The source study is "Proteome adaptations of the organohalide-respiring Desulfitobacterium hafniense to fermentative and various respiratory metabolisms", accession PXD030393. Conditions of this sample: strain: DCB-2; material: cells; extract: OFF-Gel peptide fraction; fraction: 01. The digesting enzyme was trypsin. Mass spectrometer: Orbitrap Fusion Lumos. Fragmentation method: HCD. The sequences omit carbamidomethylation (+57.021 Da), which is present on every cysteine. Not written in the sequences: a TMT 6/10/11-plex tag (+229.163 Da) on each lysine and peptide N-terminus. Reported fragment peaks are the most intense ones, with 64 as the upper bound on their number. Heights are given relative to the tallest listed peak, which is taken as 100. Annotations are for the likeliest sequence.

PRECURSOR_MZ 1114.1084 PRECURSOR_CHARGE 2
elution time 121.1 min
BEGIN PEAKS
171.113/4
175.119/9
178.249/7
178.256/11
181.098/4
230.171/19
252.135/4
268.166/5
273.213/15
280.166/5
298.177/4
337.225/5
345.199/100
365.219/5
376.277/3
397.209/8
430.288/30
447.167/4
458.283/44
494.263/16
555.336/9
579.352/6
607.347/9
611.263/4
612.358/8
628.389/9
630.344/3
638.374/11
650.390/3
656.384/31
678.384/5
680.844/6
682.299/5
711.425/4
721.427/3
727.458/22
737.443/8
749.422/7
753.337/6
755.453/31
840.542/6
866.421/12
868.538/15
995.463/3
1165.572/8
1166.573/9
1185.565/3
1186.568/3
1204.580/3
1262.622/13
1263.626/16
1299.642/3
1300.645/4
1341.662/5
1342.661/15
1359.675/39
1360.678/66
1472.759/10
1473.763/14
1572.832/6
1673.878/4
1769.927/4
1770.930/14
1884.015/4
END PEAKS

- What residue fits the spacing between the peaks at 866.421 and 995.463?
  gap=129.042; residue=glutamate (E); residue mass=129.043

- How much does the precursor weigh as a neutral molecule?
  2226.202 Da, where the mass equals 2 times (m/z − 1.00728).

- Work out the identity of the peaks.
  175.12 [y1] | 611.26 [y4] | 682.30 [y5] | 753.34 [y6] | 866.42 [y7] | 995.46 [y8] | 1165.57 [y10] | 1262.62 [y11] | 1359.68 [y12] | 1472.76 [y13] | 1769.93 [y16] | 345.20 [b1] | 458.28 [b2] | 555.34 [b3] | 656.38 [b4] | 755.45 [b5] | 868.54 [b6] | 447.17 [y3-NH3] | 1341.66 [y12-H2O] | 1342.66 [y12-NH3] | 638.37 [b4-H2O] | 737.44 [b5-H2O] | 430.29 [a2] | 628.39 [a4] | 727.46 [a5] | 840.54 [a6] | 171.11 [int(GL)] | 252.14 [int(PPG)] | 268.17 [int(PGL)] | 280.17 [int(PTV-H2O)] | 298.18 [int(PTV)] | 365.22 [int(LPPG)] | 397.21 [int(PGLE)] | 494.26 [int(PPGLE)] | 607.35 [int(PPGLEI)] | 230.17 [cleaved tag] | 1166.57 [y10 isotope] | 1263.63 [y11 isotope] | 1473.76 [y13 isotope]

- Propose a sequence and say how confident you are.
  DLPTVLPPGLEIAAFCER (99%)

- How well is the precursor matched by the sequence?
  Calculation gives m/z 1114.1033, hence an error of +4.5 ppm.